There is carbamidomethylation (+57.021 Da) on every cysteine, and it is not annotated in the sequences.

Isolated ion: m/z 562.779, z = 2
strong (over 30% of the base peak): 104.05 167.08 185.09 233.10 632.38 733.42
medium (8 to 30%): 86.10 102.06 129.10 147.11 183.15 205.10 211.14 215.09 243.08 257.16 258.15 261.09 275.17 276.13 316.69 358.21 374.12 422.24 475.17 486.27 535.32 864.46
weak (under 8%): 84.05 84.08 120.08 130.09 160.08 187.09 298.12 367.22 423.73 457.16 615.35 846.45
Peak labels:
147.11: y1
275.17: y2
422.24: y3
535.32: y4
632.38: y5
316.69: y5++
733.42: y6
367.22: y6++
864.46: y7
261.09: b2
129.10: y1-H2O
130.09: y1-NH3
257.16: y2-H2O
258.15: y2-NH3
615.35: y5-NH3
358.21: y6-H2O++
846.45: y7-H2O
423.73: y7-H2O++
243.08: b2-H2O
374.12: b3-H2O
475.17: b4-H2O
102.06: a1
233.10: a2
183.15: int PL-CO
211.14: int PL
276.13: int FQ
486.27: int PLFQ
84.05: E-H2O immonium
84.08: K-NH3 immonium
86.10: L/I immonium
104.05: M immonium
120.08: F immonium
ID: EMMTPLFQK, probability 0.99
Calculated mass: 1123.5406 Da
Matched intensity: 83%
Cleavages seen: 7 of 8
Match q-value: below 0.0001
Organism: Photorhabdus laumondii
Observed mass: 1123.543 Da
Residues the ladder does not order: E1-M2

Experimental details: Taxonomy: Photorhabdus laumondii. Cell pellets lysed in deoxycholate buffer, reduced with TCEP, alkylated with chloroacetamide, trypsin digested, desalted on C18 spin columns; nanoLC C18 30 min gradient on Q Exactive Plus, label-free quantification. The peptides result from digestion with trypsin.